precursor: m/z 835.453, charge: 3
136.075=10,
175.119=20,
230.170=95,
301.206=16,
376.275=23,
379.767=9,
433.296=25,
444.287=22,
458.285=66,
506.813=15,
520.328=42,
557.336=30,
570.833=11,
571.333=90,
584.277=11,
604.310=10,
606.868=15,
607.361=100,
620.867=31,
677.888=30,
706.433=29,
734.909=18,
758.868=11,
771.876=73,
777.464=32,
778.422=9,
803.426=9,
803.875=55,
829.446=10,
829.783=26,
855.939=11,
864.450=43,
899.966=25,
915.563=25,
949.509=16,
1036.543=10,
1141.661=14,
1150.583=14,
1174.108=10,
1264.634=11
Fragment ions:
  376.275 y1
  433.296 y2
  520.328 y3
  607.361 y4
  706.433 y5
  777.464 y6
  949.509 y8
  1036.543 y9
  1150.583 y11
  1264.634 y12
  301.206 b1
  915.563 b4
  458.285 b4++
  506.813 b5++
  1141.661 b6
  571.333 b6++
  620.867 b7++
  677.888 b8++
  734.909 b10++
  778.422 b11++
  864.450 b13++
  899.966 b14++
  855.939 b13-NH3++
  829.446 precursor-H2O+++
  829.783 precursor-NH3+++
  230.170 cleaved tag
Candidates:
1. (+229.16)-AK(+229.16)QEPEVNGGSGDAVSSGK(+229.16) | firm
Mods: a TMT 6/10/11-plex tag on the N-terminus, a TMT 6/10/11-plex tag on K2 and a TMT 6/10/11-plex tag on K19
Molecular formula: C97[13C]12H181N26[15N]3O37
Share of listed intensity explained: 74%
Order taken from the database: K2-E4, G12-D13

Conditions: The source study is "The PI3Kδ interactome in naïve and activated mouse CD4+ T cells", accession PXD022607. The material is from Mus musculus. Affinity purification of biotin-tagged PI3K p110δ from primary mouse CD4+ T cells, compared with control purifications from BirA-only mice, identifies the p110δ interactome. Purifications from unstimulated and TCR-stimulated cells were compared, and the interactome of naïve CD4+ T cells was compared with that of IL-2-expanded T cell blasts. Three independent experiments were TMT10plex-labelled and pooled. The sample: material: CD4+ T cell blasts; extract: streptavidin affinity purification; mixed: p110δ-AviTag vs control pull-down, unstimulated vs TCR-stimulated. The proteins had been digested by trypsin. Setup: Q Exactive Plus, HCD.